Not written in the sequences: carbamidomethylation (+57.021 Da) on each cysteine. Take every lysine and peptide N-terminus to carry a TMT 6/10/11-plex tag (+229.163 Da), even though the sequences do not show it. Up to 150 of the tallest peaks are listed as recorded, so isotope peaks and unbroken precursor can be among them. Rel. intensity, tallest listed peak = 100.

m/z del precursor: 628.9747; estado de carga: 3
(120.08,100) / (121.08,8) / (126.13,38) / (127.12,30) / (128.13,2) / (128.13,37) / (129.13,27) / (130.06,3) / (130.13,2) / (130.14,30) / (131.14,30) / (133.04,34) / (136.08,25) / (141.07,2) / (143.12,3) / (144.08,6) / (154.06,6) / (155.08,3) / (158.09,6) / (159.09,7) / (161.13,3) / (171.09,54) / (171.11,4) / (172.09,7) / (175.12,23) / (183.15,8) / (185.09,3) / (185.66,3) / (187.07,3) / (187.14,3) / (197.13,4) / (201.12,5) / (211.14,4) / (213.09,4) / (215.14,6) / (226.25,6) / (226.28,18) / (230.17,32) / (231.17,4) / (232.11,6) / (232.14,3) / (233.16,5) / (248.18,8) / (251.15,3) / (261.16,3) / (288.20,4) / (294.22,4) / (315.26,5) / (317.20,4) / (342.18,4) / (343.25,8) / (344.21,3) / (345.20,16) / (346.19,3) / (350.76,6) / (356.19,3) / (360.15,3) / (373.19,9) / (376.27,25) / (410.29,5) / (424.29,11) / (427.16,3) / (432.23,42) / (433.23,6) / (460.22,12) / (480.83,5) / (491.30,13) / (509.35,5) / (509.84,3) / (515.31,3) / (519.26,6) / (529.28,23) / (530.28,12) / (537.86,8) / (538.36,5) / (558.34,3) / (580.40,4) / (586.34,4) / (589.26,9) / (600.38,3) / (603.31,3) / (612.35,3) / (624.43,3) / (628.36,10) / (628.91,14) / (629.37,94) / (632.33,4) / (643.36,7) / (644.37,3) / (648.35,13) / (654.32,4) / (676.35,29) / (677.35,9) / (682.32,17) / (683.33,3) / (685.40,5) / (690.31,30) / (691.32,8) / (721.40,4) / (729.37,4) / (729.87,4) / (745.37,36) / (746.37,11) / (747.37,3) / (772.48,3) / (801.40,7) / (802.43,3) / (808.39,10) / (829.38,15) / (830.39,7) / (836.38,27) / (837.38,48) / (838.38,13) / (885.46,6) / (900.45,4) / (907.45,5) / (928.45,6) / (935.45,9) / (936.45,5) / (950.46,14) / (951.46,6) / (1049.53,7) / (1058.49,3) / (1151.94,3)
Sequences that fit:
- SDPFCVLFTENNGR [0.99]
Chemical formula: C79[13C]4H126N21[15N]O26S | Precursor error: -0.9 ppm | Intensity explained: 52% | Backbone bonds with an ion: 13 of 13 | Taxon: Homo sapiens | Measured neutral mass: 1883.902 Da | Stretches of unproven order: none
Annotated peaks:
imm. F: 120.08
y7: 837.38
b2: 432.23
reporter: 126.13
reporter: 128.13
imm. C(cam): 133.04
tag ion: 230.17
reporter: 127.12
y6: 690.31
reporter: 131.14
reporter: 130.14
b4: 676.35
reporter: 129.13
b5: 836.38
y1: 175.12
b3: 529.28
y8: 950.46
a4: 648.35
y7 iso1: 838.38
b3 iso1: 530.28
y4: 460.22
y5: 589.26
b4 iso1: 677.35
b6: 935.45
int CVL: 373.19
imm. F iso1: 121.08
y9: 1049.53
y1-17: 158.09
b2 iso1: 433.23
y8 iso1: 951.46
a6: 907.45
b6 iso1: 936.45
b1: 317.20
tag ion iso1: 231.17
int DPF: 360.15
y2: 232.14
y3: 346.19
reporter: 130.13
reporter: 128.13

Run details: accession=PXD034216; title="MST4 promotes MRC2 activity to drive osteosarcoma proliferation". Species sampled: Homo sapiens. Recorded for this sample: strain: SaOS-2; material: osteosarcoma cells; tmt mix: MST4 overexpression and empty vector control, three replicates each. For digestion, trypsin was used. Instrument used: Orbitrap Fusion. Fragmentation used: HCD.